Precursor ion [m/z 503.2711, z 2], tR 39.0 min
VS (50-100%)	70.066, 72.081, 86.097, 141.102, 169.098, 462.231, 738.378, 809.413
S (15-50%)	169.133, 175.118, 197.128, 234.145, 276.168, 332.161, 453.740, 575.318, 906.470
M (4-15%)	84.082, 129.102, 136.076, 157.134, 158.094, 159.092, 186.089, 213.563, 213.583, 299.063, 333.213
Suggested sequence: VPAYIGETR
P(correct): 0.99
Modifications: none | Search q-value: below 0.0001 | Order taken from the database: G6-E7
Matched peaks:
ion	m/z
immonium P	70.07
immonium V	72.08
immonium L/I	86.10
immonium Y	136.08
int. PA-28	141.10
y1-17	158.09
int. PA	169.10
a2	169.13
y1	175.12
b2	197.13
y2	276.17
int. PAY	332.16
y8^2	453.74
y4	462.23
y5	575.32
y6	738.38
y7	809.41
y8	906.47

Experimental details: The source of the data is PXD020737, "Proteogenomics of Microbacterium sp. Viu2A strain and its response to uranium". Source species: Microbacterium sp. The sample: strain: Viu2A. Peptides were generated by digestion with trypsin. Analysis was carried out on Q Exactive HF.